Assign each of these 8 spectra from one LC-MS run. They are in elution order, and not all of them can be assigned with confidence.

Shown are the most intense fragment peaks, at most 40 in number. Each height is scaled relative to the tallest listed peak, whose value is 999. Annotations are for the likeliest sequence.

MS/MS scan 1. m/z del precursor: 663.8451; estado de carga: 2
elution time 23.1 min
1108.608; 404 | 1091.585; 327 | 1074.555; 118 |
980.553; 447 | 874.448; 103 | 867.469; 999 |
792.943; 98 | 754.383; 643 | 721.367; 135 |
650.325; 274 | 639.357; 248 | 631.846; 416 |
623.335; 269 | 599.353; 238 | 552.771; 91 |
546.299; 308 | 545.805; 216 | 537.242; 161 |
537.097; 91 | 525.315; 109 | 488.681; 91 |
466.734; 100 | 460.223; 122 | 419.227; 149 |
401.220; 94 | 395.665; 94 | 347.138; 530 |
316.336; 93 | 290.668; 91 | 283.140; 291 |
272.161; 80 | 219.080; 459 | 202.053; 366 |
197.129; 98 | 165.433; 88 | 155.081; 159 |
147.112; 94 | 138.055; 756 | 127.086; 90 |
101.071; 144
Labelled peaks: y1 at 147.112, y4 at 525.315, y5 at 639.357, y6 at 754.383, y7 at 867.469, y8 at 980.553, y9 at 1108.608, b2 at 219.080, b3 at 347.138, b4 at 460.223, y9-NH3 at 1091.585, y9-H2O++ at 545.805, y9-NH3++ at 546.299, b2-CH4SO at 155.081, b3-CH4SO at 283.140, precursor-CH4SO++ at 631.846, internal IDNH(cam) at 537.242, immonium Q at 101.071
Match: AM(ox)QIIDNH(cam)LAK
Confidence: more likely than not

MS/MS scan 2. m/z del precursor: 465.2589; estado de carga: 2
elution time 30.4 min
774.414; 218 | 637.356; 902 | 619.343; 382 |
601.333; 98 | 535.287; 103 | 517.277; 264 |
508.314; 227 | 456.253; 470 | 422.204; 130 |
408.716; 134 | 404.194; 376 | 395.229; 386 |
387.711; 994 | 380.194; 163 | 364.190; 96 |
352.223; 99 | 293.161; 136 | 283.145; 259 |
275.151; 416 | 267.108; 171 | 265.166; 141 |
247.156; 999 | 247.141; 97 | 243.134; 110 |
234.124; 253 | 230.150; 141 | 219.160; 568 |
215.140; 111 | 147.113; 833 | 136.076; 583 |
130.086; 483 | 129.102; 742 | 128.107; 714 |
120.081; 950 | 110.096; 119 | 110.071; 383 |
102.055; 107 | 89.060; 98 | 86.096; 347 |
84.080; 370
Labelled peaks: y1 at 147.113, y3 at 395.229, y4 at 508.314, y5 at 637.356, y6 at 774.414, y6++ at 387.711, b2 at 293.161, b3 at 422.204, b4 at 535.287, y1-H2O at 129.102, y1-NH3 at 130.086, y2-H2O at 230.150, y5-H2O at 619.343, b2-H2O at 275.151, b3-H2O at 404.194, b4-H2O at 517.277, a1 at 128.107, a2 at 265.166, precursor-H2O++ at 456.253, internal EI-CO at 215.140, internal EI at 243.134, internal HE at 267.108, internal HEI at 380.194, immonium K-NH3 at 84.080, immonium L/I at 86.096, immonium E at 102.055, immonium H at 110.071, immonium F at 120.081
Match: (ac)-LHEIFTK
Confidence: highly likely
Order not fixed by the main ion series: F5-T6

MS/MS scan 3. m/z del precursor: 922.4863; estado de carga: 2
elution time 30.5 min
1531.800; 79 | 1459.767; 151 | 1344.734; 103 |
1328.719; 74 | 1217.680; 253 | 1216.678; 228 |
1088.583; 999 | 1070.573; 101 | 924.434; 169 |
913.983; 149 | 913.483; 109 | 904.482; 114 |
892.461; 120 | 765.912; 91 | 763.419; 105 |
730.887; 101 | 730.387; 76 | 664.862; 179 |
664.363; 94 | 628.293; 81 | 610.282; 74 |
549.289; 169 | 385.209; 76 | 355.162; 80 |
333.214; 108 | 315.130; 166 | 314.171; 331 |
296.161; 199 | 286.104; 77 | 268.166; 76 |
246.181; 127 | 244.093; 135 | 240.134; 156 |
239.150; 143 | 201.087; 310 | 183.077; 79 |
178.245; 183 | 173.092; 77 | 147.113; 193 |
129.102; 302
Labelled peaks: y1 at 147.113, y2 at 246.181, y3 at 333.214, y5 at 549.289, y7 at 763.419, y8 at 892.461, y10 at 1088.583, y11 at 1216.678, y12 at 1344.734, y13 at 1459.767, y13++ at 730.387, y14++ at 765.912, b2 at 201.087, b3 at 314.171, b4 at 385.209, b6 at 628.293, y1-H2O at 129.102, y10-H2O at 1070.573, y12-NH3++ at 664.363, b2-H2O at 183.077, b3-H2O at 296.161, b6-H2O at 610.282, a2 at 173.092, precursor-H2O++ at 913.483, internal N(deam)Q at 244.093, internal AN(deam)Q at 315.130, y13++ isotope at 730.887, precursor-H2O++ isotope at 913.983, y11 isotope at 1217.680
Match: EALAN(deam)QKPVETISESVK
Confidence: highly likely
Order not fixed by the main ion series: E1-A2, P8-V9, T11-I12, S13-E14

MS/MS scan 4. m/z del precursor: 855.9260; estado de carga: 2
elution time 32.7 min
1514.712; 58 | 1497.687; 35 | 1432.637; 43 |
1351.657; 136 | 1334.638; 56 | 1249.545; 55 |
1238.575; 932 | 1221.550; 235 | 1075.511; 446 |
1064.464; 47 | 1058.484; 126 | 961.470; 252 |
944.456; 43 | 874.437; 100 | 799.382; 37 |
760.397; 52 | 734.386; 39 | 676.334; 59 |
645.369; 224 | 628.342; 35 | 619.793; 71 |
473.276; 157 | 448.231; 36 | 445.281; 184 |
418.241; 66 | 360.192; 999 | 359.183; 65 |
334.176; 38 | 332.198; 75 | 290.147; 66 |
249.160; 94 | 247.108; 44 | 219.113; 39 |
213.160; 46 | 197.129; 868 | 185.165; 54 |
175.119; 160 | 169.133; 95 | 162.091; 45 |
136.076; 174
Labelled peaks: y1 at 175.119, y2 at 290.147, y3 at 418.241, y5 at 645.369, y6 at 760.397, y7 at 874.437, y8 at 961.470, y9 at 1075.511, y10 at 1238.575, y10++ at 619.793, y11 at 1351.657, y11++ at 676.334, y12 at 1514.712, b2 at 197.129, b3 at 360.192, b4 at 473.276, y5-NH3 at 628.342, y9-NH3 at 1058.484, y10-NH3 at 1221.550, y11-NH3 at 1334.638, y12-NH3 at 1497.687, a2 at 169.133, a3 at 332.198, a4 at 445.281, internal GYI at 334.176, immonium Y at 136.076
Match: (+26)-LGYIYNSNDNLKDR
Confidence: more likely than not

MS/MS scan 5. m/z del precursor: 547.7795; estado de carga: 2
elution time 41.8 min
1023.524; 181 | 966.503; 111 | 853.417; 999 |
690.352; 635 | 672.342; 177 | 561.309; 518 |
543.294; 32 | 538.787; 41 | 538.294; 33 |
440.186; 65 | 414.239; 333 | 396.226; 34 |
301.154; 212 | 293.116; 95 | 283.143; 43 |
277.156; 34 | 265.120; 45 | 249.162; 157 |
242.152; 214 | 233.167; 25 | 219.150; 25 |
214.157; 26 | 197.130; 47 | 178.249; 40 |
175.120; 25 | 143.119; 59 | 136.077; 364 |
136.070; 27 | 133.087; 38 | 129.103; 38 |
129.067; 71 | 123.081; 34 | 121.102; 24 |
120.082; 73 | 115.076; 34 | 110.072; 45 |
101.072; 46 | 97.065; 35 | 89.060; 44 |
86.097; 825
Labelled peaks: y3 at 301.154, y4 at 414.239, y5 at 561.309, y6 at 690.352, y7 at 853.417, y8 at 966.503, y9 at 1023.524, b2 at 129.067, b3 at 242.152, y1-H2O at 129.103, y3-H2O at 283.143, y4-H2O at 396.226, y6-H2O at 672.342, a2 at 101.072, a3 at 214.157, internal LY-CO at 249.162, internal YE-CO at 265.120, internal LY at 277.156, internal YE at 293.116, internal YEF at 440.186, immonium L/I at 86.097, immonium F at 120.082, immonium Y at 136.077
Match: AGLYEFLN(-nh3)GK
Confidence: more likely than not

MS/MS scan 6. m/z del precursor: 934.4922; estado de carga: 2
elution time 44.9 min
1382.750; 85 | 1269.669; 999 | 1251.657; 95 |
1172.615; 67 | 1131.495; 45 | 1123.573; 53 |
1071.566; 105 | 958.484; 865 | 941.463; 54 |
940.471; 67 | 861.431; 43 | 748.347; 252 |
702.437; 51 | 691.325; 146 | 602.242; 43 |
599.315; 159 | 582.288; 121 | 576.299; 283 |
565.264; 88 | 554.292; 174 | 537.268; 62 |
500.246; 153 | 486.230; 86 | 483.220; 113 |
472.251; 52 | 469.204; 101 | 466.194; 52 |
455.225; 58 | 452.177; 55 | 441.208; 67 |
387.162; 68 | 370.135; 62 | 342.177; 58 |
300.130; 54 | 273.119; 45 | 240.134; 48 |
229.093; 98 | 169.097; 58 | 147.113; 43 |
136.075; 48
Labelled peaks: y1 at 147.113, y5 at 576.299, y6 at 691.325, y7 at 748.347, y8 at 861.431, y9 at 958.484, y10 at 1071.566, y11 at 1172.615, y12 at 1269.669, y13 at 1382.750, b5 at 486.230, b6 at 599.315, y9-H2O at 940.471, y9-NH3 at 941.463, y12-H2O at 1251.657, b2-H2O at 169.097, b3-H2O at 240.134, b5-NH3 at 469.204, b6-NH3 at 582.288, internal NN at 229.093, internal SAN at 273.119, internal ANN at 300.130, internal NNL at 342.177, internal SANN at 387.162
Match: VSANNLPTLPIGN(deam)SDNLK
Confidence: almost certain
Order not fixed by the main ion series: V1-N5, S14-L17

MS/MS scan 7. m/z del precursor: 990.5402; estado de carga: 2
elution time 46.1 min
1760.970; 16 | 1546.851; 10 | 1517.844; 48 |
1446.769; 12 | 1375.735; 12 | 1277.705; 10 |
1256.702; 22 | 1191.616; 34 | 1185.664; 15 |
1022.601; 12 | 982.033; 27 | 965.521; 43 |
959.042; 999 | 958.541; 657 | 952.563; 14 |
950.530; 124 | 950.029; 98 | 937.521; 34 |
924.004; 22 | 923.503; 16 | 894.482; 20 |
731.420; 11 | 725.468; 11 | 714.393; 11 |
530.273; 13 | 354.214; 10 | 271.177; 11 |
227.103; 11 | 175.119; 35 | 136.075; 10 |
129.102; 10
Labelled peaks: y1 at 175.119, b6 at 731.420, b7 at 894.482, b8 at 965.521, b10 at 1191.616, b12 at 1375.735, b13 at 1446.769, y2-NH3 at 271.177, y7-CH4SO at 725.468, y10-CH4SO at 1022.601, y11-CH4SO at 1185.664, y12-CH4SO at 1256.702, b4-NH3 at 530.273, b6-NH3 at 714.393, a8 at 937.521, precursor-CH4SO++ at 958.541, precursor-NH3++ at 982.033, immonium Y at 136.075, precursor-CH4SO++ isotope at 959.042
Match: RINYLAYAPEIAAVM(ox)LR
Confidence: highly likely
Cleavage: one end was not made by the enzyme
Order not fixed by the main ion series: R1-A6, P9-E10, I11-A12, V14-L16

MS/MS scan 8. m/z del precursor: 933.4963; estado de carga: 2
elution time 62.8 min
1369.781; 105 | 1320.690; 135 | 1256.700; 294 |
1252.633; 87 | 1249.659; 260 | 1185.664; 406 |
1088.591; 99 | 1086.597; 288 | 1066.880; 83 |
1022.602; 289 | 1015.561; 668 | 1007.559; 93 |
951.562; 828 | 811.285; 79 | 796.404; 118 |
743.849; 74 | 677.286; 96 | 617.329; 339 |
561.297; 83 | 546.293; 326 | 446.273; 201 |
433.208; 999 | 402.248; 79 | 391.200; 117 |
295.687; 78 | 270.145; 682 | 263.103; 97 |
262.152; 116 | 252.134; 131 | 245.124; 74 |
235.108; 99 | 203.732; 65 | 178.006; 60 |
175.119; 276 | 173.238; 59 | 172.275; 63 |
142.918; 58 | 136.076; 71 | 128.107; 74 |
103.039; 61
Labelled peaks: y1 at 175.119, y9 at 1015.561, y10 at 1086.597, y11 at 1249.659, y12 at 1320.690, b2 at 270.145, b3 at 433.208, b4 at 546.293, b5 at 617.329, y9-CH4SO at 951.562, y10-CH4SO at 1022.602, y11-CH4SO at 1185.664, y12-CH4SO at 1256.700, y13-CH4SO at 1369.781, b2-H2O at 252.134, a1 at 128.107, internal AY at 235.108, internal NYL at 391.200, immonium Y at 136.076
Match: (ac)-INYLAYAPEIAAVM(ox)LR
Confidence: about even

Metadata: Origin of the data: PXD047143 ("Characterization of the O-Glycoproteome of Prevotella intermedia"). The sample was prepared from Prevotella intermedia ATCC 25611 = DSM 20706. The sample: strain: ATCC 25611. The peptides result from digestion with trypsin. For these measurements the instrument was Orbitrap Fusion Lumos.